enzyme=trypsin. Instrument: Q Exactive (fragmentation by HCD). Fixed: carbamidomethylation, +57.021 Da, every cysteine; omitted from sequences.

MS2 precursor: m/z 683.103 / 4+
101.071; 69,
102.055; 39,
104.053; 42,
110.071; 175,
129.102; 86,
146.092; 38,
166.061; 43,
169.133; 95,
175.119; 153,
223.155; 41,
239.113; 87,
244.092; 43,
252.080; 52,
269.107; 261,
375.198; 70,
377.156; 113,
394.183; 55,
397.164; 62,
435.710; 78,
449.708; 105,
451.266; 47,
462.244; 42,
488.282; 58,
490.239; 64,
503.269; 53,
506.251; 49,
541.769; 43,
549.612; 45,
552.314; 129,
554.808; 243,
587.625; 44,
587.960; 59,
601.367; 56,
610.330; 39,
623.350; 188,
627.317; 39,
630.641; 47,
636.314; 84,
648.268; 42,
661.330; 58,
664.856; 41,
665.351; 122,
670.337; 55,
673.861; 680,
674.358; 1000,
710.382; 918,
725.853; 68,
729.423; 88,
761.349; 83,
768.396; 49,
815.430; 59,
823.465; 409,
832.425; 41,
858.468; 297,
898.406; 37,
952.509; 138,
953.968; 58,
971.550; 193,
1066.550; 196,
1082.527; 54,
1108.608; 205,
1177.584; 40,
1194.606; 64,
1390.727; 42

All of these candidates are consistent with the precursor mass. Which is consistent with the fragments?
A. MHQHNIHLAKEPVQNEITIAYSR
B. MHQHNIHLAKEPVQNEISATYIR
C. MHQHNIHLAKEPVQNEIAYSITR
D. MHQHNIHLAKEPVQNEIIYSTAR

Answer: B

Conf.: 0.99
Peak assignments: y1 175.119 | y3 451.266 | y4 552.314 | y5 623.350 | y6 710.382 | y7 823.465 | y8 952.509 | y9 1066.550 | y10 1194.606 | y12 1390.727 | b2 269.107 | b3 397.164 | b5 648.268 | b6 761.349 | b7 898.406 | b7²⁺ 449.708 | b8²⁺ 506.251 | b9 1082.527 | b9²⁺ 541.769 | b11²⁺ 670.337 | b13²⁺ 768.396 | b14²⁺ 832.425 | b16²⁺ 953.968 | b16³⁺ 636.314 | y10-NH3 1177.584 | y14-H2O²⁺ 815.430 | b11-H2O²⁺ 661.330 | int NE 244.092 | imm. Q 101.071 | imm. E 102.055 | imm. M 104.053 | imm. H 110.071